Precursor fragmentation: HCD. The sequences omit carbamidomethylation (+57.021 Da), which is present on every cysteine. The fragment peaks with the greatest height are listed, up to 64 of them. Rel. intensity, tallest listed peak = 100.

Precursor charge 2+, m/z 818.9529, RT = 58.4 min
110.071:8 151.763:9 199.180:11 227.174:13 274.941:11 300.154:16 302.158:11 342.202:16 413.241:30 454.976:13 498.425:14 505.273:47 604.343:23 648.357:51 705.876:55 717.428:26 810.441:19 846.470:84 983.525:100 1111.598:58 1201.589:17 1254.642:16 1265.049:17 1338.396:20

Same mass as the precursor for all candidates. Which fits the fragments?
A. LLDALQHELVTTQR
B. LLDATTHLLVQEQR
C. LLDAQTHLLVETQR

A, i.e. LLDALQHELVTTQR.

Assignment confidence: 0.99
Peak assignments:
505.273 → y4
604.343 → y5
717.428 → y6
846.470 → y7
983.525 → y8
1111.598 → y9
648.357 → y11^2+
705.876 → y12^2+
227.174 → b2
342.202 → b3
413.241 → b4
199.180 → a2
810.441 → prec-NH3^2+
300.154 → internal LDA
110.071 → Imm-H